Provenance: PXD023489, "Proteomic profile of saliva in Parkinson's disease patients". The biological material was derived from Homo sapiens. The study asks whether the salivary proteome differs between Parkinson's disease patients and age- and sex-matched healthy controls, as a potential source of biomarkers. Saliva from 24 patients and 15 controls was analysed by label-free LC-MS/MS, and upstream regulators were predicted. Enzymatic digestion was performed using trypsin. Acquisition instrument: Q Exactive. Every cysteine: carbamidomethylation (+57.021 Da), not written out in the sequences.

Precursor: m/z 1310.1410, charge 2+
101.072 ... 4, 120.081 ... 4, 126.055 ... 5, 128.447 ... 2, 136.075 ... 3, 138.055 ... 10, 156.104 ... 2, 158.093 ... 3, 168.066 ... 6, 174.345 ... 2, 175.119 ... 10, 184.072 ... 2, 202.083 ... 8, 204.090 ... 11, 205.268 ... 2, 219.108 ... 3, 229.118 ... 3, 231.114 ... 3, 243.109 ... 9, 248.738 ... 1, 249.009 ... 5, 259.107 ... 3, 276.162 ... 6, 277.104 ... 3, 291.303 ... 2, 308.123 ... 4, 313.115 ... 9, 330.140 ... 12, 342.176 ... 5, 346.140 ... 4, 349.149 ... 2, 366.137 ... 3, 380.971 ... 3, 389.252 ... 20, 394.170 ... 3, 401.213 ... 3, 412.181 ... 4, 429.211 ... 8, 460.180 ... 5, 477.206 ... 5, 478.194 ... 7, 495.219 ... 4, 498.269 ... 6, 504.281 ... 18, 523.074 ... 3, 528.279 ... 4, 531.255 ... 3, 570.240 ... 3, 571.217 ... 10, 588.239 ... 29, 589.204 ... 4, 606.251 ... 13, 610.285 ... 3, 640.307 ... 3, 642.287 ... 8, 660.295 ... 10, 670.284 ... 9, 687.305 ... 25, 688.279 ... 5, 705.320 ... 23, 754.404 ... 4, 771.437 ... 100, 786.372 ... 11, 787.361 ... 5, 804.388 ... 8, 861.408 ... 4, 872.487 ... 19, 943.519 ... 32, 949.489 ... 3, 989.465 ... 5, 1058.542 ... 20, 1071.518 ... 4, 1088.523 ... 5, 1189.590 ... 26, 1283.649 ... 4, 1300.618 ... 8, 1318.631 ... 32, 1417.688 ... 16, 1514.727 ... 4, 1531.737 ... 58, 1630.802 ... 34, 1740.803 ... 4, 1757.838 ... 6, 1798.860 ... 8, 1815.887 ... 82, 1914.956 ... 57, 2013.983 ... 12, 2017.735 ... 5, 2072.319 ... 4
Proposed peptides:
#1 EFSNQVVGQVNVEMDATPGIDLTR - 99%
PTMs: none; Monoisotopic mass: 2618.2646 Da; Intensity explained: 80%; Cleavages seen: 18 of 23; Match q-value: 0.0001; Taxon: Homo sapiens; Residues the ladder does not order: E1-N4, P18-I20
Peak labels:
y7 771.437
y17 1815.887
y14 1531.737
y18 1914.956
y15 1630.802
y12 1318.631
y9 943.519
b5-18 588.239
y11 1189.590
b6-18 687.305
b6 705.320
y10 1058.542
y3 389.252
y8 872.487
y4 504.281
y13 1417.688
b5 606.251
internal-SNQ 330.140
b7-18 786.372
y1 175.119
internal-NQ 243.109
internal-SNQV 429.211
y17-17 1798.860
internal-SN 202.083
y12-18 1300.618
b7 804.388
b4 478.194
y2 276.162
internal-NQV 342.176
b7-17 787.361
b9 989.465
internal-FSNQ 477.206
b10 1088.523
b4-18 460.180
b8 861.408
b12-18 1283.649
imm. Q 101.072
y7-17 754.404
y14-17 1514.727
imm. F 120.081
b10-17 1071.518
b3-18 346.140
b2-18 259.107
y1-17 158.093
internal-VE 229.118
internal-SN-18 184.072
internal-FSN 349.149